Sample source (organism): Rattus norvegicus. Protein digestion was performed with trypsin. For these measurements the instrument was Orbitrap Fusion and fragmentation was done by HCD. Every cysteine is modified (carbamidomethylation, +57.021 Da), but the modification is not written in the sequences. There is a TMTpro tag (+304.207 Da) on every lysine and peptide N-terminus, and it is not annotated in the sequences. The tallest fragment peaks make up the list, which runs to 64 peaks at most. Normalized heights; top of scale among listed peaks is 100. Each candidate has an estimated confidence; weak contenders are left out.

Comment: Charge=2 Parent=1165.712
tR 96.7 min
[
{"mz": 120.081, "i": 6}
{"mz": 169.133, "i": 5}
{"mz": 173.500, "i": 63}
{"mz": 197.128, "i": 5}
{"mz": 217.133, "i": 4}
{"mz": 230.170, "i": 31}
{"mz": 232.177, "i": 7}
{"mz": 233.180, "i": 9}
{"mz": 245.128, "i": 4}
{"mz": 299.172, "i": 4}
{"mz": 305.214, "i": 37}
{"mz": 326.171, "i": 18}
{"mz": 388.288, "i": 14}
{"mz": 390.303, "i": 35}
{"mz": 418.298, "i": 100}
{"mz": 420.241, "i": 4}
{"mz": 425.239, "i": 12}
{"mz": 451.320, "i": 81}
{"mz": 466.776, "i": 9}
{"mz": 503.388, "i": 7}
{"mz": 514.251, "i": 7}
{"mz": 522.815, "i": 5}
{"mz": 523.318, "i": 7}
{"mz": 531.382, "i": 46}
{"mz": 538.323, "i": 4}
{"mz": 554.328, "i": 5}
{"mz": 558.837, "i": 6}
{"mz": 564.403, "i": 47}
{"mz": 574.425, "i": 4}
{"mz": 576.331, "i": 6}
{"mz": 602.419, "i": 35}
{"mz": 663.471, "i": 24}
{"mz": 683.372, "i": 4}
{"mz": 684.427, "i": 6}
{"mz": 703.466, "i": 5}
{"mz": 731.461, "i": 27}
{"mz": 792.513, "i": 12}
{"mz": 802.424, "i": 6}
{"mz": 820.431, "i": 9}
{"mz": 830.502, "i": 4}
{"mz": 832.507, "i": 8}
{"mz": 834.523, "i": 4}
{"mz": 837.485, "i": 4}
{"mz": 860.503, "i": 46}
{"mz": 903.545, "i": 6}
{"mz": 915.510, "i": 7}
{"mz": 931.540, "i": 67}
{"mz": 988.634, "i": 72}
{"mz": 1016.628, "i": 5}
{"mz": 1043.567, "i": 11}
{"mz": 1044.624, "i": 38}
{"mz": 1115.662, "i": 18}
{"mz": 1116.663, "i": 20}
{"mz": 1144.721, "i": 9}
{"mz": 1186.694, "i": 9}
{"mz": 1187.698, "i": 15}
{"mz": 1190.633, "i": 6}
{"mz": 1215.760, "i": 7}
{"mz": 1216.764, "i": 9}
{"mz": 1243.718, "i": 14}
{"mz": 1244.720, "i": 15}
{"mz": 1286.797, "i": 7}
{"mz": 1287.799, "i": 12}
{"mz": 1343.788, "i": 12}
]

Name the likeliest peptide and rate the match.
IIAEEAIAAGVPVEVLK [near certain, 99%]

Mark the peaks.
internal VP-CO = 169.133, internal VP = 197.128, internal AAGV = 299.172, tag ion = 305.214, internal PVE = 326.171, a1 = 390.303, b1 = 418.298, internal VPVE = 425.239, y1 = 451.320, a2 = 503.388, b2 = 531.382, internal PVEVL = 538.323, y2 = 564.403, a3 = 574.425, b3 = 602.419, y3 = 663.471, a4 = 703.466, b4 = 731.461, y4 = 792.513, a5 = 832.507, b5 = 860.503, a6 = 903.545, b6 = 931.540, y6 = 988.634, a7 = 1016.628, b7 = 1044.624, b8 = 1115.662, b8+i = 1116.663, y8 = 1144.721, b9 = 1186.694, y9 = 1215.760, y9+i = 1216.764, b10 = 1243.718, b10+i = 1244.720, y10 = 1286.797

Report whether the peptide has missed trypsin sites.
Zero missed sites.

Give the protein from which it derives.
Guanylate cyclase soluble subunit alpha-1 (Gucy1a1, P19686), residues 116 to 132.